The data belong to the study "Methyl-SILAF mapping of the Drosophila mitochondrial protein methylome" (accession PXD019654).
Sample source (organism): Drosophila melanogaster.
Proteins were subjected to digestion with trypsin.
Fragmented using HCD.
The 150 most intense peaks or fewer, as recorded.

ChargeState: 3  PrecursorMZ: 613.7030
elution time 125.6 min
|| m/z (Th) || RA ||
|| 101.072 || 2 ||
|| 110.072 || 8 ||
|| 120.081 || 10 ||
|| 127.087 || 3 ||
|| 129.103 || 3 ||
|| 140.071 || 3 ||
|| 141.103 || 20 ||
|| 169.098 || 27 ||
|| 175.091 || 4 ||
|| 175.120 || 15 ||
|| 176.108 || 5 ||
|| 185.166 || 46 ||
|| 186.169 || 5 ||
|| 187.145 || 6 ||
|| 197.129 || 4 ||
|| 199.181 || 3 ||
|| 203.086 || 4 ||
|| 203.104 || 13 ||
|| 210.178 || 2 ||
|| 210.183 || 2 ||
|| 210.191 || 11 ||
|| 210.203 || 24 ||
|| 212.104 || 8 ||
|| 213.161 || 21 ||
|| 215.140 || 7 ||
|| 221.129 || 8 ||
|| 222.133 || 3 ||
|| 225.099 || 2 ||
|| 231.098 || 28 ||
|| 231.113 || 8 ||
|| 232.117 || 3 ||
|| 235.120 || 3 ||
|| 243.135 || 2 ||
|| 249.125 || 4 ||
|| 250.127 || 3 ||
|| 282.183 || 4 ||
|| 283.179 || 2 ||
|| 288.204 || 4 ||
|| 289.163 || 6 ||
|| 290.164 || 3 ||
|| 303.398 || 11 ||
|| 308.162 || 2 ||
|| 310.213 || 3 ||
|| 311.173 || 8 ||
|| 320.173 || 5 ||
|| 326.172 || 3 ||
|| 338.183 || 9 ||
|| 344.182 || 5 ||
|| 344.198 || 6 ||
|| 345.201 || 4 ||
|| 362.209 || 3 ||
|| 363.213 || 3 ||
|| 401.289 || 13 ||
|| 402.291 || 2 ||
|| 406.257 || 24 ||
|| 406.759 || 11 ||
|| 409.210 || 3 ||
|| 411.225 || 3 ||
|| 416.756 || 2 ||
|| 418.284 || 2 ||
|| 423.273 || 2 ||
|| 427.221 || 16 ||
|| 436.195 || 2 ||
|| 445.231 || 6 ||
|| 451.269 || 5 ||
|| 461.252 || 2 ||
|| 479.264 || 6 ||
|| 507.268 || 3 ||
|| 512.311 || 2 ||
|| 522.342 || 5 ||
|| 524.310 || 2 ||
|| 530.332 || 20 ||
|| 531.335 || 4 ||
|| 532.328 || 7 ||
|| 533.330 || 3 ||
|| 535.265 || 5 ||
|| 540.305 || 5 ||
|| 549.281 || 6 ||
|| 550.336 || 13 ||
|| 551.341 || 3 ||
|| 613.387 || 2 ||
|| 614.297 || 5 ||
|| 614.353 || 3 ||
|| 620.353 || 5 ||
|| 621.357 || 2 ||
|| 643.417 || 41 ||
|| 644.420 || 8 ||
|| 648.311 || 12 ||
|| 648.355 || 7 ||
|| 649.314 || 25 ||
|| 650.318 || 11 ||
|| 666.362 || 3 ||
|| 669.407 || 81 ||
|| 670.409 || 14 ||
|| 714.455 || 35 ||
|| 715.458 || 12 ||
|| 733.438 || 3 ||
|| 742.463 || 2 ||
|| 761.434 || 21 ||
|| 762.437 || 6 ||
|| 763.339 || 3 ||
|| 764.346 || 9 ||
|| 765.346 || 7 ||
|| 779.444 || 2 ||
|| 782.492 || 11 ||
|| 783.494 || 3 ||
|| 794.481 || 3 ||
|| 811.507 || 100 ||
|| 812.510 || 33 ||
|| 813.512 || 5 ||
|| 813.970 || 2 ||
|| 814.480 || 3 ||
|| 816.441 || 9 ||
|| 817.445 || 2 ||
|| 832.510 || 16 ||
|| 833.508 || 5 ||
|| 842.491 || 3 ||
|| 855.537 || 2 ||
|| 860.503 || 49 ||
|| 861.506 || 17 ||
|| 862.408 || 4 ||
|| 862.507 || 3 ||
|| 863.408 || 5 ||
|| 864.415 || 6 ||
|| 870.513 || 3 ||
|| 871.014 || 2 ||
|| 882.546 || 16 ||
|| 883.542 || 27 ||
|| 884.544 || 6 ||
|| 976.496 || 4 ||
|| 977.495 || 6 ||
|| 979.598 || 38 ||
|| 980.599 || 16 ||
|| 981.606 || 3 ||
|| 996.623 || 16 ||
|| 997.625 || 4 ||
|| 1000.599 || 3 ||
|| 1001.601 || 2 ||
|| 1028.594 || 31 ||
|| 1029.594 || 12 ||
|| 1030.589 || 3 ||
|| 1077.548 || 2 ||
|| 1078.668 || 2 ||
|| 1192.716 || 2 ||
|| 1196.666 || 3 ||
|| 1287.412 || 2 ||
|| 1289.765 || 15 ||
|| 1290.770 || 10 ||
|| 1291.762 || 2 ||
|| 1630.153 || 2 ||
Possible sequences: {"VLISHPNVPAPALELLR": "99%"}
Explained intensity: 60%; Protein: Glyoxylate reductase/hydroxypyruvate reductase (CCG31673, Q9VII9)
Ions assigned: 110.072 imm(H), 141.103 int(PA-CO), 169.098 int(PA), 175.120 y1+, 185.166 a2+, 186.169 a2+ isotope, 197.129 int(VP), 212.104 int(PN), 213.161 b2+, 215.140 int(LE-CO), 225.099 int(SH), 235.120 int(HP), 243.135 int(LE), 282.183 int(PAL), 288.204 y2+, 311.173 int(PNV), 320.173 int(ISH-H2O), 338.183 int(ISH), 401.289 y3+, 402.291 y3+ isotope, 406.257 y7++, 406.759 y7++ isotope, 411.225 int(PALE), 436.195 int(SHPN), 451.269 int(LISH), 479.264 int(PNVPA), 522.342 a5+, 524.310 int(PALEL), 530.332 y4+, 531.335 y4+ isotope, 532.328 b5-H2O+, 533.330 b5-H2O+ isotope, 550.336 b5+, 551.341 b5+ isotope, 643.417 y5+, 644.420 y5+ isotope, 714.455 y6+, 715.458 y6+ isotope, 733.438 a7+, 761.434 b7+, 762.437 b7+ isotope, 794.481 y7-NH3+, 811.507 y7+, 812.510 y7+ isotope, 813.512 y7+ 2nd isotope, 813.970 y15++, 832.510 a8+, 833.508 a8+ isotope, 842.491 b8-H2O+, 860.503 b8+, 861.506 b8+ isotope, 862.507 b8+ 2nd isotope, 870.513 y16++, 871.014 y16++ isotope, 882.546 y8+, 979.598 y9+, 980.599 y9+ isotope, 981.606 y9+ 2nd isotope, 1000.599 a10+, 1001.601 a10+ isotope, 1028.594 b10+, 1029.594 b10+ isotope, 1030.589 b10+ 2nd isotope, 1078.668 y10+, 1192.716 y11+, 1289.765 y12+, 1290.770 y12+ isotope
Looks chimeric with: TELTIPNILGR, charge 2, m/z 613.86; its peaks: 231.098 b2+, 344.182 b3+, 445.231 b4+, 669.407 y6+, 782.492 y7+, 883.542 y8+, 996.623 y9+